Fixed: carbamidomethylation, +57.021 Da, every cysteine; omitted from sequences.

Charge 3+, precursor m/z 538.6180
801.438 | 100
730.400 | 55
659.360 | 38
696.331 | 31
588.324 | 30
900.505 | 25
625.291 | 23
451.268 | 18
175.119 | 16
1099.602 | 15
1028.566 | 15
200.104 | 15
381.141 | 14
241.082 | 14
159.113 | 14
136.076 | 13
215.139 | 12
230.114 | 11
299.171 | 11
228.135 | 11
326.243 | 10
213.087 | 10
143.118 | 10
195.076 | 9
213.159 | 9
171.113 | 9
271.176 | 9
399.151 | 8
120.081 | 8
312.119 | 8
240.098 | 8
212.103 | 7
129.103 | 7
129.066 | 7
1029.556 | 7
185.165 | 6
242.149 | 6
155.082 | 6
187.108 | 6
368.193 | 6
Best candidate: QEASVAGAVAAAHYIR, probability 0.99
Molecular formula: C70H112N22O22
Calculated mass: 1612.8322 Da
Precursor error: +0.0 ppm
Matched intensity: 82%
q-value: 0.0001
Protein: Fructose-bisphosphate aldolase (BJF96_g46, A0A2J8D910)
Species: Verticillium dahliae
Measured neutral mass: 1612.832 Da
Residues whose order the peaks leave open: Q1-V5, G7-A8, Y14-I15
What each peak is: y(1) (175.119), y(3) (451.268), y(4) (588.324), y(5) (659.360), y(6) (730.400), y(7) (801.438), y(8) (900.505), y(10) (1028.566), y(11) (1099.602), y(2)-17 (271.176), b(2)-18 (240.098), b(2)-17 (241.082), b(3)-17 (312.119), b(4)-17 (399.151), b(7)-18 (625.291), b(8)-18 (696.331), a(2) (230.114), int. AG (129.066), int. VA-28 (143.118), int. SV-28 (159.113), int. VA (171.113), int. SV (187.108), int. AGA (200.104), int. VAG (228.135), int. AVA (242.149), int. VAGA (299.171), Imm-Y (136.076)

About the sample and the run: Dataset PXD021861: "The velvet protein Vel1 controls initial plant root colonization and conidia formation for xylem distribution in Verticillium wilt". Sample from Verticillium dahliae JR2. The sample: strain: JR2; material: mycelium; medium: potato dextrose medium; time: 72 h growth; extract: GFP-Trap affinity pull-down. The enzyme used for digestion was trypsin. The mass spectrometer used for acquisition was Q Exactive HF. Note that fragments of known charge are reported as if singly charged.